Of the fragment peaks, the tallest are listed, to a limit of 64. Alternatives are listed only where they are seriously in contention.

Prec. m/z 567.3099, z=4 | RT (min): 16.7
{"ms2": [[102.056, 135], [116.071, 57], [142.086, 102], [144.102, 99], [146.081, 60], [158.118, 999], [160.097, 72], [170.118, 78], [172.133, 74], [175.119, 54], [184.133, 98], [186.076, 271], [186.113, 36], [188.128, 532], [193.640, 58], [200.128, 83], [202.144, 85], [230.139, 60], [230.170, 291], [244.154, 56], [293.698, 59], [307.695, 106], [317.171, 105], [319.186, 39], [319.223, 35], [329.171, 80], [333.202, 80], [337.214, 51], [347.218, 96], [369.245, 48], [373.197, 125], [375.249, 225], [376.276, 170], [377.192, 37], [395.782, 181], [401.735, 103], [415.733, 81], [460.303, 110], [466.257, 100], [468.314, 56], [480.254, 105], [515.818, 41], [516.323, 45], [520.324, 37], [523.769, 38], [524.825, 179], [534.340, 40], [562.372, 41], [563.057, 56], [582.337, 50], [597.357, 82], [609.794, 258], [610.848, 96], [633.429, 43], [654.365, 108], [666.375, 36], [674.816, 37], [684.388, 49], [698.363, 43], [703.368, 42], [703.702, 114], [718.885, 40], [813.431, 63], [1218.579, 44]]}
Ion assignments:
| m/z | ion |
|---|---|
| 102.056 | immonium E |
| 193.640 | b1^2+ |
| 230.170 | tag ion |
| 307.695 | b3^2+ |
| 376.276 | y1 |
| 395.782 | y3^2+ |
| 415.733 | b5^2+ |
| 460.303 | y4^2+ |
| 468.314 | b2-NH3 |
| 480.254 | b6^2+ |
| 515.818 | y5-H2O^2+ |
| 516.323 | y5-H2O^2+ 13C |
| 523.769 | b7^2+ |
| 524.825 | y5^2+ |
| 563.057 | precursor-NH3^4+ |
| 582.337 | y6^2+ |
| 597.357 | b3-NH3 |
| 609.794 | b9^2+ |
| 610.848 | y7^2+ |
| 654.365 | y8^2+ |
| 684.388 | b4-NH3 |
| 718.885 | y9^2+ |
| 813.431 | b5-NH3 |
| 1218.579 | b9 |
Peptide matches:
* [+229.1629]-RVESEESGDEEGK[+229.1629]K[+229.1629] (99%)
Molecular formula: C86[13C]12H163N22[15N]3O35 | Calculated monoisotopic mass: 2265.2057 Da | Precursor error: +2.1 ppm | Matched intensity: 36% | Backbone bonds with an ion: 10 of 13 | Source protein: Protein phosphatase 1 regulatory subunit 7 (Ppp1r7, Q3UM45) | Residues: 21-34 | Taxon: Mus musculus | Neutral mass: 2265.210 Da | Residues whose order the peaks leave open: V2-E3, S4-E5, G12-K13

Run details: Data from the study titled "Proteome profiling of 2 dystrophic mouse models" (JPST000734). Material from Mus musculus was analysed. The sample: strain: C57BL/6 background; material: tibialis anterior muscle; health: mixed: healthy and Duchenne muscular dystrophy models; time: 80 weeks of age; multiplexed genotypes: wild type, mdx, mdx52 (3 mice each); fraction: IEF fraction 49. Digested with trypsin. Instrument: Q Exactive, HCD.